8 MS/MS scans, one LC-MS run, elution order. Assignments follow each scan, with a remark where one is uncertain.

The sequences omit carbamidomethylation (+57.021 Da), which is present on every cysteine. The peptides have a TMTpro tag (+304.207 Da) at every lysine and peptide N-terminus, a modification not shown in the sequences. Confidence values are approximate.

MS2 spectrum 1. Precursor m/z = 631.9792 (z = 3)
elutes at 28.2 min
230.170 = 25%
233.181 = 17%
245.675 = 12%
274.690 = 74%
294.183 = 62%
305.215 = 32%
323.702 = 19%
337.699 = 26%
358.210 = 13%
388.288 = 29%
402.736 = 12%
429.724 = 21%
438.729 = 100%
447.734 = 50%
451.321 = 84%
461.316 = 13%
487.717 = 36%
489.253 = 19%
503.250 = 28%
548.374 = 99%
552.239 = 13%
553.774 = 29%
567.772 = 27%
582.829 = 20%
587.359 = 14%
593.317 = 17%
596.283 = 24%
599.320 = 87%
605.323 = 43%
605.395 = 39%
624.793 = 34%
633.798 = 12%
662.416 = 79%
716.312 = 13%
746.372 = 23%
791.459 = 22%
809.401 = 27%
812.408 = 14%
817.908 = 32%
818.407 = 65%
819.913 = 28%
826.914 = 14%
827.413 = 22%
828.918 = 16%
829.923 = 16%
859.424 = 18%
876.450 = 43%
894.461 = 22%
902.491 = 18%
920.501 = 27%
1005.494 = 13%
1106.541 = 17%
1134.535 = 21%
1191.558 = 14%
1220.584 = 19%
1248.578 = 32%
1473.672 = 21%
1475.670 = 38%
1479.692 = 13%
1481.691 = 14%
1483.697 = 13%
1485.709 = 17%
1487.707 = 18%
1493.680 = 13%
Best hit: RGS[+79.9663]SSDEEGGPK
Reliability: high
Formula: C62[13C]14H127N18[15N]4O31P
Bond coverage: 7 of 11
Protein: A-kinase anchor protein 12 (AKAP12, Q02952)
Peak annotations: 451.321 -> y1; 548.374 -> y2; 274.690 -> y2^2; 605.395 -> y3; 662.416 -> y4; 791.459 -> y5; 920.501 -> y6; 461.316 -> b1; 487.717 -> b6^2; 552.239 -> b7^2; 902.491 -> y6-18; 587.359 -> b3-98; 294.183 -> b3-98^2; 337.699 -> b4-98^2; 876.450 -> b6-98; 438.729 -> b6-98^2; 1005.494 -> b7-98; 503.250 -> b7-98^2; 1134.535 -> b8-98; 567.772 -> b8-98^2; 1191.558 -> b9-98; 596.283 -> b9-98^2; 1248.578 -> b10-98; 624.793 -> b10-98^2; 599.320 -> precursor-98^3; 305.215 -> intact tag

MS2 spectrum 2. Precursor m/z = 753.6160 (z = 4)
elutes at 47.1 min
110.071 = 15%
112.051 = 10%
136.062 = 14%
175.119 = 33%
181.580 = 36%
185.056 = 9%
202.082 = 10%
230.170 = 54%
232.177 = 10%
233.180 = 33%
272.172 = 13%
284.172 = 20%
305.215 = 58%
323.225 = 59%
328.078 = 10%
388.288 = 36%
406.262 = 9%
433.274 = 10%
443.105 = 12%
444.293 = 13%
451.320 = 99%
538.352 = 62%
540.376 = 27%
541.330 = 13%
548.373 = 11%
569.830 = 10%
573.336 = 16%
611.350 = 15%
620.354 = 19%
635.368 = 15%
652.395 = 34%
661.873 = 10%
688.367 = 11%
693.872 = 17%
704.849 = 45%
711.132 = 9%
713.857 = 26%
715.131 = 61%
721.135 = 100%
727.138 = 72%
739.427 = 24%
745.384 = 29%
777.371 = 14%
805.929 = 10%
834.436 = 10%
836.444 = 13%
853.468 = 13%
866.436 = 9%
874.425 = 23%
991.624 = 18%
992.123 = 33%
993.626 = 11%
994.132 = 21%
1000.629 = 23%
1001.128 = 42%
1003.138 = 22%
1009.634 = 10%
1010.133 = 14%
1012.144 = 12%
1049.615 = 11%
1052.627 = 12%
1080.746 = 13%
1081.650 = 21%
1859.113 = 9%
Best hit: KMSGGS[+79.9663]TM[+15.9949]SSGGGNTNNSNSK
Reliability: low
Could also be: KMS[+79.9663]GGSTM[+15.9949]SSGGGNTNNSNSK - low
Positional isomers that this scan does not fully resolve.
Protein: LIM domain-binding protein 1 (LDB1, Q86U70)
Peak annotations for the first candidate: 451.320 -> y1; 538.352 -> y2; 652.395 -> y3; 739.427 -> y4; 853.468 -> y5; 635.368 -> y3-17; 836.444 -> y5-17; 569.830 -> b6-98^2; 620.354 -> b7-98^2; 693.872 -> b8-98^2; 777.371 -> b9-18^2; 866.436 -> b13-98^2; 202.082 -> internal-SGG; 305.215 -> intact tag

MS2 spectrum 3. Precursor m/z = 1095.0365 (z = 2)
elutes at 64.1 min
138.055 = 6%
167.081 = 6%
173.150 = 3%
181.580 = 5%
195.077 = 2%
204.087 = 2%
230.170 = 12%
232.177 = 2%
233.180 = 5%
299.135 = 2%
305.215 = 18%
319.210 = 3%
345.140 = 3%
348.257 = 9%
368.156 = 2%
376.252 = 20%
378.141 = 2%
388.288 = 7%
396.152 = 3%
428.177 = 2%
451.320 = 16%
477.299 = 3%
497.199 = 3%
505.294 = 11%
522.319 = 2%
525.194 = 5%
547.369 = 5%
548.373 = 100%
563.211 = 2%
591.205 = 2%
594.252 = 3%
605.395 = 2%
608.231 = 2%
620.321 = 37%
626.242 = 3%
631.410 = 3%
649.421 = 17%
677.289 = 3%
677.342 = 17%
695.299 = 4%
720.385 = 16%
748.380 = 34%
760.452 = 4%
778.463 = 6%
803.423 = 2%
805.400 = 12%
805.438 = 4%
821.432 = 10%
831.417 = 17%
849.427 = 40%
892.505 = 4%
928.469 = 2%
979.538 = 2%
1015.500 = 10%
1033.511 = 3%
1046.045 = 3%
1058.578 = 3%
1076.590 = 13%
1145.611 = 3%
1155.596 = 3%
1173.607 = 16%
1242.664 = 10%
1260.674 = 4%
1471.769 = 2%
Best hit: AEDGATPS[+79.9663]PSNETPK
Reliability: high
Formula: C77[13C]14H148N19[15N]4O36P
Bond coverage: 13 of 14
Protein: Myristoylated alanine-rich C-kinase substrate (MARCKS, P29966)
Peak annotations: 451.320 -> y1; 548.373 -> y2; 649.421 -> y3; 778.463 -> y4; 892.505 -> y5; 979.538 -> y6; 1076.590 -> y7; 376.252 -> b1; 505.294 -> b2; 620.321 -> b3; 677.342 -> b4; 748.380 -> b5; 849.427 -> b6; 631.410 -> y3-18; 760.452 -> y4-18; 1058.578 -> y7-18; 1145.611 -> y8-98; 1242.664 -> y9-98; 1471.769 -> y12-98; 831.417 -> b6-18; 928.469 -> b7-18; 1015.500 -> b8-98; 348.257 -> a1; 477.299 -> a2; 720.385 -> a5; 821.432 -> a6; 1046.045 -> precursor-98^2; 299.135 -> internal-PSN; 345.140 -> internal-NET; 428.177 -> internal-PSNE; 305.215 -> intact tag

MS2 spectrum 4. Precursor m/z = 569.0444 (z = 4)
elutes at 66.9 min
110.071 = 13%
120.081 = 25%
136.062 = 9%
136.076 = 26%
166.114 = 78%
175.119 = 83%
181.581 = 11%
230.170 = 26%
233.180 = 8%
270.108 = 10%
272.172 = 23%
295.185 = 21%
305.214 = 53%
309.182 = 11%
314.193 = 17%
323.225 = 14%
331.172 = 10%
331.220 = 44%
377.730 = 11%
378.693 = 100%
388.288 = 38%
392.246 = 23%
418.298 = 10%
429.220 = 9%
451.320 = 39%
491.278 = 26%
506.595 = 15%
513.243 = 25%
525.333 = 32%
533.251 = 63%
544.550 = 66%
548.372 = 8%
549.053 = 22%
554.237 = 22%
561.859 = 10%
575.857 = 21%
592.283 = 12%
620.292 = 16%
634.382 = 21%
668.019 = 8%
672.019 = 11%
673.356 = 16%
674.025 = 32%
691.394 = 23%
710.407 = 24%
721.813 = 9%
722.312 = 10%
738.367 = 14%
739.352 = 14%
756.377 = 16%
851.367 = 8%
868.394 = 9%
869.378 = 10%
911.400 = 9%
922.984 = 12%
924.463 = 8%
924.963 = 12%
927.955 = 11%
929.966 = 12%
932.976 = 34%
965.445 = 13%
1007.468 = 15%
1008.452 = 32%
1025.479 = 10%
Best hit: SVS[+79.9663]GKTPGDFYDRR
Reliability: moderate
Could also be: SVSGKT[+79.9663]PGDFYDRR - very low; S[+79.9663]VSGKTPGDFYDRR - very low
Positional isomers that this scan does not fully resolve.
Protein: Girdin (CCDC88A, Q3V6T2)
Peak annotations for the first candidate: 175.119 -> y1; 331.220 -> y2; 166.114 -> y2^2; 756.377 -> y5; 378.693 -> y5^2; 1025.479 -> y8; 513.243 -> y8^2; 392.246 -> b1; 314.193 -> y2-17; 429.220 -> y3-17; 592.283 -> y4-17; 738.367 -> y5-18; 739.352 -> y5-17; 911.400 -> y7-17; 1007.468 -> y8-18; 1008.452 -> y8-17; 525.333 -> b5-98^2; 575.857 -> b6-98^2; 710.407 -> b9-98^2; 922.984 -> b12-98^2; 544.550 -> precursor-98^4; 270.108 -> internal-PGD; 120.081 -> imm. F; 136.076 -> imm. Y; 305.214 -> intact tag

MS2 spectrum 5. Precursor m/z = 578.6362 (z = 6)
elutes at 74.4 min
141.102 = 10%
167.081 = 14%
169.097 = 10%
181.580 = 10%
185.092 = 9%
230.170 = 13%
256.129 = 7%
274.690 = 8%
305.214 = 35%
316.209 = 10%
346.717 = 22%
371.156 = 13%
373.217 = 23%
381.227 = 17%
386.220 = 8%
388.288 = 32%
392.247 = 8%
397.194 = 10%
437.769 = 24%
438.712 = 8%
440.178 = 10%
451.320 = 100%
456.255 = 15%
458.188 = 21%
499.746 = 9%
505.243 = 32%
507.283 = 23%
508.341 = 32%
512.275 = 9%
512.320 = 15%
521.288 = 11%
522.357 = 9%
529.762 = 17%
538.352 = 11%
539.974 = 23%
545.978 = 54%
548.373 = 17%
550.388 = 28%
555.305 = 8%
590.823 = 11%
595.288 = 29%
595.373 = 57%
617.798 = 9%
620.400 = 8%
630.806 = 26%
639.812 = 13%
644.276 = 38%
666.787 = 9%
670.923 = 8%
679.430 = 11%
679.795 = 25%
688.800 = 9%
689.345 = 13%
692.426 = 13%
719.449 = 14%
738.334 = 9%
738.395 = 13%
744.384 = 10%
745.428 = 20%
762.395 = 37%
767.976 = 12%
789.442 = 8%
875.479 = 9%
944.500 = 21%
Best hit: RSS[+79.9663]QPS[+79.9663]PTAVPASDSPPTKQEVK
Reliability: low
Could also be: RS[+79.9663]SQPS[+79.9663]PTAVPASDSPPTKQEVK - low
Positional isomers that this scan does not fully resolve.
Protein: MAP7 domain-containing protein 1 (MAP7D1, Q3KQU3)
Peak annotations for the first candidate: 451.320 -> y1; 550.388 -> y2; 679.430 -> y3; 620.400 -> y5^2; 670.923 -> y6^2; 719.449 -> y7^2; 767.976 -> y8^2; 512.320 -> y8^3; 688.800 -> b9^2; 738.334 -> b10^2; 745.428 -> b4-98; 373.217 -> b4-98^2; 505.243 -> b6-98^2; 644.276 -> b8-18^2; 639.812 -> b9-98^2; 679.795 -> b9-18^2; 689.345 -> b10-98^2; 256.129 -> internal-PAS; 371.156 -> internal-PASD; 458.188 -> internal-PASDS; 305.214 -> intact tag

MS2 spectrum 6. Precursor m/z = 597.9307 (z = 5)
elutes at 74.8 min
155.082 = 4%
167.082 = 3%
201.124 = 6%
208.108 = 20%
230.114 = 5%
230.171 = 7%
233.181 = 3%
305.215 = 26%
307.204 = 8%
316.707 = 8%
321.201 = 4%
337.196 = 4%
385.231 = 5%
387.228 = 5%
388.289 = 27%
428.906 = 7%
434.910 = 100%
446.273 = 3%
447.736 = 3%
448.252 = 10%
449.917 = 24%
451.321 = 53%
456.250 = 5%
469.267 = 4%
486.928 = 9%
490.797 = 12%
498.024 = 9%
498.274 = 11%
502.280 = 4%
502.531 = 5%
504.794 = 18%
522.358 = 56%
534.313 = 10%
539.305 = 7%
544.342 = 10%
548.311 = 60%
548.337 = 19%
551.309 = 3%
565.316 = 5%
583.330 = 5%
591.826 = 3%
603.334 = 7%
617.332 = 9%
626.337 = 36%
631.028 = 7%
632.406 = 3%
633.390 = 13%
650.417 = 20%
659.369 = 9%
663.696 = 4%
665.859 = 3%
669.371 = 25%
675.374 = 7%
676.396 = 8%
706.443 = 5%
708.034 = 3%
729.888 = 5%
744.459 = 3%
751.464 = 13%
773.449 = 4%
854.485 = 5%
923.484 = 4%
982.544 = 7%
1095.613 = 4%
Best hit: RYPSSISSS[+79.9663]PQKDLTQAK
Reliability: very high
Formula: C109[13C]21H217N28[15N]6O42P
Bond coverage: 10 of 17
Protein: Ubiquitin-associated protein 2-like (UBAP2L, Q14157)
Peak annotations: 451.321 -> y1; 522.358 -> y2; 650.417 -> y3; 751.464 -> y4; 706.443 -> y7^2; 448.252 -> b5^2; 504.794 -> b6^2; 1095.613 -> b7; 548.311 -> b7^2; 591.826 -> b8^2; 708.034 -> b13^3; 632.406 -> y3-18; 633.390 -> y3-17; 539.305 -> b7-18^2; 626.337 -> b9-98^2; 676.396 -> internal-QKD; 773.449 -> internal-PQKD; 305.215 -> intact tag

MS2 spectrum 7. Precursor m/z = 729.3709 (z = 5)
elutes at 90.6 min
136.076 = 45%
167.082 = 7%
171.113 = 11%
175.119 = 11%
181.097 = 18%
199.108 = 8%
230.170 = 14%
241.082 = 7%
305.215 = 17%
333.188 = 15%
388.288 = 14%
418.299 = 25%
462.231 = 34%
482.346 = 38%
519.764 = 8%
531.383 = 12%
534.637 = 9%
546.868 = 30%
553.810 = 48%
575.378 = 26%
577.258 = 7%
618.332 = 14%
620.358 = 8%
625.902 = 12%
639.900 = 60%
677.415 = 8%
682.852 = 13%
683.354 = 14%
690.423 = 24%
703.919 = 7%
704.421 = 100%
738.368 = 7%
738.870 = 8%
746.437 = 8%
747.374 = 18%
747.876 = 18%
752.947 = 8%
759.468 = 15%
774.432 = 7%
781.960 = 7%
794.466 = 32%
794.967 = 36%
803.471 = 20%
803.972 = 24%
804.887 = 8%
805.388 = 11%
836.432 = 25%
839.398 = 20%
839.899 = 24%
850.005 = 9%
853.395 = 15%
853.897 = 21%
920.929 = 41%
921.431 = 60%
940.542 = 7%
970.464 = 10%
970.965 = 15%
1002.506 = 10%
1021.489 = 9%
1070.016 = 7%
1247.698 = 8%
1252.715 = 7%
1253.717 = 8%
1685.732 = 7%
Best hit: LLKEGEEPTVYS[+79.9663]DEEEPKDESAR
Reliability: very high
Formula: C136[13C]21H252N31[15N]6O58P
Bond coverage: 18 of 22
Protein: Membrane-associated progesterone receptor component 1 (PGRMC1, O00264)
Peak annotations: 175.119 -> y1; 333.188 -> y3; 462.231 -> y4; 577.258 -> y5; 553.810 -> y7^2; 618.332 -> y8^2; 682.852 -> y9^2; 747.374 -> y10^2; 804.887 -> y11^2; 418.299 -> b1; 531.383 -> b2; 482.346 -> b3^2; 546.868 -> b4^2; 575.378 -> b5^2; 639.900 -> b6^2; 704.421 -> b7^2; 752.947 -> b8^2; 803.471 -> b9^2; 738.368 -> y10-18^2; 839.398 -> y12-98^2; 920.929 -> y13-98^2; 970.464 -> y14-98^2; 794.466 -> b9-18^2; 171.113 -> internal-PT-28; 181.097 -> internal-PT-18; 199.108 -> internal-PT; 774.432 -> internal-EPKD; 136.076 -> imm. Y; 305.215 -> intact tag; 683.354 -> y9^2 iso1; 738.870 -> y10-18^2 iso1; 747.876 -> y10^2 iso1; 794.967 -> b9-18^2 iso1; 803.972 -> b9^2 iso1; 805.388 -> y11^2 iso1; 839.899 -> y12-98^2 iso1; 921.431 -> y13-98^2 iso1; 970.965 -> y14-98^2 iso1

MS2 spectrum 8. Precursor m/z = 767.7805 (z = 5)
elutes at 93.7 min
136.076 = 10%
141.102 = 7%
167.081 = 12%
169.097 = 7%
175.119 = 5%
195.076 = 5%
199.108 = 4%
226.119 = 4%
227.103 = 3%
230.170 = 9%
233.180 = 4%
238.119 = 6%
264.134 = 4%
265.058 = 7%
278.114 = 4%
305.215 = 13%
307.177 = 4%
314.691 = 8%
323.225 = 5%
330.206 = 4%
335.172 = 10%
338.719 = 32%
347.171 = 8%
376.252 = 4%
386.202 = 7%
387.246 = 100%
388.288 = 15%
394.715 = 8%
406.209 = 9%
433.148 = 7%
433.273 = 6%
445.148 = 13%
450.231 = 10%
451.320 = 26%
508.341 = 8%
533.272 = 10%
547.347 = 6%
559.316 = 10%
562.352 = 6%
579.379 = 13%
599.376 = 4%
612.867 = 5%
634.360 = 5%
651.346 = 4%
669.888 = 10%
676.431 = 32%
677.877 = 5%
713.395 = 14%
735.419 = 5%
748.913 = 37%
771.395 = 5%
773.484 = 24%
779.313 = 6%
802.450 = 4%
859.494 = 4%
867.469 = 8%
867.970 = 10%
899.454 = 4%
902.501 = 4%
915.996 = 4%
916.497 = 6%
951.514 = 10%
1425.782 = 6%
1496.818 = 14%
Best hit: QGS[+79.9663]PDQVSPVSEM[+15.9949]TSTSLYQDKQEGK
Reliability: high
Formula: C141[13C]21H264N35[15N]6O60PS
Bond coverage: 6 of 25
Protein: Microtubule-associated protein 1B (MAP1B, P46821)
Peak annotations: 451.320 -> y1; 508.341 -> y2; 599.376 -> y5^2; 802.450 -> y8^2; 902.501 -> y10^2; 433.273 -> b1; 559.316 -> b3-98; 771.395 -> b5-98; 899.454 -> b6-98; 136.076 -> imm. Y; 305.215 -> intact tag

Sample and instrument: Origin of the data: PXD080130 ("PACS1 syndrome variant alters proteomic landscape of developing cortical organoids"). Taxon: Homo sapiens. Organoids were sonicated and digested with trypsin on S-Traps, then labelled in five TMTpro 16-plexes with a pooled reference channel. Peptides were split for high-pH reverse-phase fractionation (8 fractions) and Fe-NTA phosphopeptide enrichment (5 fractions), then analysed on an Orbitrap Fusion Lumos. Recorded for this sample: material: cortical organoids. Peptides were produced with trypsin as the protease. Fragmentation was carried out by HCD, with Orbitrap Fusion Lumos as the instrument.